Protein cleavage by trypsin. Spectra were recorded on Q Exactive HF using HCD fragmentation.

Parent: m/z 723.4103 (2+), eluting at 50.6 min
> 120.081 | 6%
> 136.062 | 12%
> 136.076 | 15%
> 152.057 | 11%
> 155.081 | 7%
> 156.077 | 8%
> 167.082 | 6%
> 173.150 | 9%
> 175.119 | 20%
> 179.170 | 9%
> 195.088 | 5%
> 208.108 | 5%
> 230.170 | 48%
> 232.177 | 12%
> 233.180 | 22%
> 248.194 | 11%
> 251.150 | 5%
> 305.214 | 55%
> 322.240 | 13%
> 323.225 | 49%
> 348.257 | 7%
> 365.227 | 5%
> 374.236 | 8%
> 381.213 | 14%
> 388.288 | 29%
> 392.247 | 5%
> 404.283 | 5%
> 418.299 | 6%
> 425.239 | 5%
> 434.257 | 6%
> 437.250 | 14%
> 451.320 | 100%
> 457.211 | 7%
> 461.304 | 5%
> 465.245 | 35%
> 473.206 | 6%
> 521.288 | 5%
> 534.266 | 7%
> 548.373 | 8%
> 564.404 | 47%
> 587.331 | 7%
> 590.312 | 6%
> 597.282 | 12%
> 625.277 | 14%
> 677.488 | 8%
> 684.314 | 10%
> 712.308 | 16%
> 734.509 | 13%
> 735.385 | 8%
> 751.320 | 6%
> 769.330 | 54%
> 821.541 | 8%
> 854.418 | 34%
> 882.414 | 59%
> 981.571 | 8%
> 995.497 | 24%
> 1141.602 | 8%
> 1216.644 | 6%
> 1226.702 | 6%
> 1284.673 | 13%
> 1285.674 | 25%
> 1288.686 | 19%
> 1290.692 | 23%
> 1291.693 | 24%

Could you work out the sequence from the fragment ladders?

The precursor at m/z 723.4103 with charge 2+ has a neutral mass of 1444.806 Da.

Take water plus a proton (19.018) as the start and read the y series from the C-terminus:
y1 451.320: +432.302 = K(+304.21)
y2 564.404: +113.084 = L/I
y3 677.488: +113.084 = L/I
y4 734.509: +57.021 = G
y5 821.541: +87.032 = S
y6 981.571: +160.030 = C(+57.02)
From: last y ion; to: whole peptide (MH+); difference: 464.24 = C(+57.02) with the terminal +304.21

Here is the b series, read from the N-terminus and starting from a proton (1.007):
b1 465.245: +464.238 = C(+57.02) with the terminal +304.21
b2 625.277: +160.032 = C(+57.02)
b3 712.308: +87.031 = S
b4 769.330: +57.022 = G
b5 882.414: +113.084 = L/I
b6 995.497: +113.083 = L/I
End of the b ladder to MH+ - H2O: 432.31 = K(+304.21)

Sequence matched: [+304.2071]-C[+57.0215]C[+57.0215]SGILK[+304.2071] (theoretical mass 1444.803 Da). The steps do not tell L from I, so the letters chosen there are not shown by the ladders.

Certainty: 99%
Annotated peaks: y1 at 451.320 | b5 at 882.414 | whole tag at 305.214 | b4 at 769.330 | y2 at 564.404 | b1 at 465.245 | a5 at 854.418 | b6 at 995.497 | b3 at 712.308 | b2 at 625.277 | a1 at 437.250 | y4 at 734.509 | a2 at 597.282 | a3 at 684.314 | y3 at 677.488 | y5 at 821.541 | y6 at 981.571 | b4-H2O at 751.320